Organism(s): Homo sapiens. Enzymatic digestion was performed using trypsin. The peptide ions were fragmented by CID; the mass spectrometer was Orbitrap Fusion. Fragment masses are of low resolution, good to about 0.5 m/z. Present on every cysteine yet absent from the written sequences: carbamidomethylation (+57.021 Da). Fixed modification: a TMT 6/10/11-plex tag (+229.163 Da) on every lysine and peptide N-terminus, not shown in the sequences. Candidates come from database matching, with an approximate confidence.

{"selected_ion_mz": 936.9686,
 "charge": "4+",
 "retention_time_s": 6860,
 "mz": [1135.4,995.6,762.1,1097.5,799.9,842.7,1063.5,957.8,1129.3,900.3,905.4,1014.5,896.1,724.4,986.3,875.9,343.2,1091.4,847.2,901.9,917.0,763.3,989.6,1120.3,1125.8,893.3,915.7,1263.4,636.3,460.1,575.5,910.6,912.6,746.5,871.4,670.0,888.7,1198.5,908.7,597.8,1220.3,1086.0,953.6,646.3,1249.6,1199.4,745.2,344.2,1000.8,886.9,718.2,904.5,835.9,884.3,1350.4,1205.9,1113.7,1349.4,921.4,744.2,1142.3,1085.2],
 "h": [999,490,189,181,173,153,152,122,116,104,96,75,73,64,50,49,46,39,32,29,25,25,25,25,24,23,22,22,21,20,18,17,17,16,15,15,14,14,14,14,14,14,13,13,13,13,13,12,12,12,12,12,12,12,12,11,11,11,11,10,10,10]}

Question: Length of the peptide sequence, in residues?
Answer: It has 27 residues.

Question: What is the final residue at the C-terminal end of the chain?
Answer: The residue is leucine or isoleucine (L/I).

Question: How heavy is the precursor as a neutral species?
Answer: First m/z − 1.00728, then × 4: 3743.845 Da.

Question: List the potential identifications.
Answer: KSEDEEDAAKDTYIIECQGIGM(ox)TNPNL - 0.99

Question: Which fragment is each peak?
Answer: 1135.4 b24^3, 995.6 b20^3, 762.1 b14^3, 799.9 b15^3, 842.7 b16^3, 1063.5 b22^3, 957.8 b19^3, 1129.3 b24-18^3 or b24-17^3, 1014.5 b21^3, 343.2 y3, 1263.4 b16^2

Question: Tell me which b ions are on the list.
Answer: b14, b15, b16, b19, b20, b21, b22 and b24.

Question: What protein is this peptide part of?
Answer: RNA 3'-terminal phosphate cyclase (RTCA, O00442), residues 340 to 366.

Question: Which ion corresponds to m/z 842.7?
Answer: The peak at m/z 842.7 is b16^3: the first 16 residues (KSEDEEDAAKDTYIIE), charge 3+.

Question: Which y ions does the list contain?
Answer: y3.